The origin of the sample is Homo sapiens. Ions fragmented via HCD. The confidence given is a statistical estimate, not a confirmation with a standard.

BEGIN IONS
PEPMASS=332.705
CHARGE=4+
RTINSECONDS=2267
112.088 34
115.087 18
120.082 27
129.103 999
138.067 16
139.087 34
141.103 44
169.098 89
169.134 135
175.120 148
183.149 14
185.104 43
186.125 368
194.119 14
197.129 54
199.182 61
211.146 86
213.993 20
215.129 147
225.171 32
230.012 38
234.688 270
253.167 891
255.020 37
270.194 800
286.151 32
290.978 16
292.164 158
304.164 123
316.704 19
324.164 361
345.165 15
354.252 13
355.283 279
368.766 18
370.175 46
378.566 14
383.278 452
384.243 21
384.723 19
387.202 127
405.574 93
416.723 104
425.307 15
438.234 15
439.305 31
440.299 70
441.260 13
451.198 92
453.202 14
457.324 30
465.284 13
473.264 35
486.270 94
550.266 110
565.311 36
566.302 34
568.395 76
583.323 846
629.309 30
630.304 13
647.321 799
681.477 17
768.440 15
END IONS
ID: LRILGKPVM[+15.9949]ER 0.99
Modified residues: oxidation on M9
Calculated mass: 1326.7806 Da
Matched intensity: 73%
Source protein: Guanidinoacetate N-methyltransferase (GAMT, Q14353)
Precursor neutral mass: 1326.791 Da
Order not shown by the fragments: G5-K6
Marked peaks:
- R-NH3 immonium, 112.088
- internal PV-CO, 169.134
- y1, 175.120
- internal GK, 186.125
- internal PV, 197.129
- b2-NH3, 253.167
- b2, 270.194
- y2-H2O, 286.151
- y5-CH4SO^2, 292.164
- y2, 304.164
- prec-CH4SO^4, 316.704
- y5^2, 324.164
- a3, 355.283
- b3, 383.278
- y7-CH4SO^2, 384.723
- y3-CH4SO, 387.202
- y10^3, 405.574
- y7^2, 416.723
- b8^2, 439.305
- internal RILG, 440.299
- y3, 451.198
- y8^2, 473.264
- y4-CH4SO, 486.270
- y4, 550.266
- y5-CH4SO, 583.323
- y5-H2O, 629.309
- y5, 647.321
- b6, 681.477
- y7-CH4SO, 768.440